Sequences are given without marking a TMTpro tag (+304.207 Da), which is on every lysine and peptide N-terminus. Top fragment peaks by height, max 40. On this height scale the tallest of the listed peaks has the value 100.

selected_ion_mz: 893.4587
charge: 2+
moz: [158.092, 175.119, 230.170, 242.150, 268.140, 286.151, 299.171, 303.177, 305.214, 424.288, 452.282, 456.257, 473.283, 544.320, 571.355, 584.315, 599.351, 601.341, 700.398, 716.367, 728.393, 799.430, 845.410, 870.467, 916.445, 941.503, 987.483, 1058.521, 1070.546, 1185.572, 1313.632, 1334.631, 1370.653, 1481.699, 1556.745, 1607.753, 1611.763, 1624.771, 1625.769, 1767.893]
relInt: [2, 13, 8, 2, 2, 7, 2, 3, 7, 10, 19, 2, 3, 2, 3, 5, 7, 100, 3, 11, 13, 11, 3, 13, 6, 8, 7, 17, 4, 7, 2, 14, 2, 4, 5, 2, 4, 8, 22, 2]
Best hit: FFEAAAEDGAGLQR [very strong, 99%]
Molecular formula: C73[13C]7H121N19[15N]2O25
Calculated mass: 1784.9018 Da
Matched intensity: 84%
Bonds covered: 13 of 13
From protein: MISP family member 3 (Misp3, A0A087WQ89)
Residues: 102-115
Species: Mus musculus
Fragment annotation:
| m/z | ion |
|---|---|
| 158.092 | y1-NH3 |
| 175.119 | y1 |
| 242.150 | int LQ |
| 286.151 | y2-NH3 |
| 299.171 | int GLQ |
| 303.177 | y2 |
| 305.214 | intact tag |
| 424.288 | a1 |
| 452.282 | b1 |
| 456.257 | y4-NH3 |
| 473.283 | y4 |
| 544.320 | y5 |
| 571.355 | a2 |
| 584.315 | y6-NH3 |
| 599.351 | b2 |
| 601.341 | y6 |
| 700.398 | a3 |
| 716.367 | y7 |
| 728.393 | b3 |
| 799.430 | b4 |
| 845.410 | y8 |
| 870.467 | b5 |
| 916.445 | y9 |
| 941.503 | b6 |
| 987.483 | y10 |
| 1058.521 | y11 |
| 1070.546 | b7 |
| 1185.572 | b8 |
| 1313.632 | b10 |
| 1334.631 | y13 |
| 1370.653 | b11 |

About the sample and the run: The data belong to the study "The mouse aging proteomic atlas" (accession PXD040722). Sample origin: Mus musculus. Experimental condition: strain: C57BL/6J; genotype: wild type; mixed in run: ages 6, 15, 24 and 30 months. Enzymatic digestion was performed using trypsin. The peptides were measured on Orbitrap Fusion Lumos.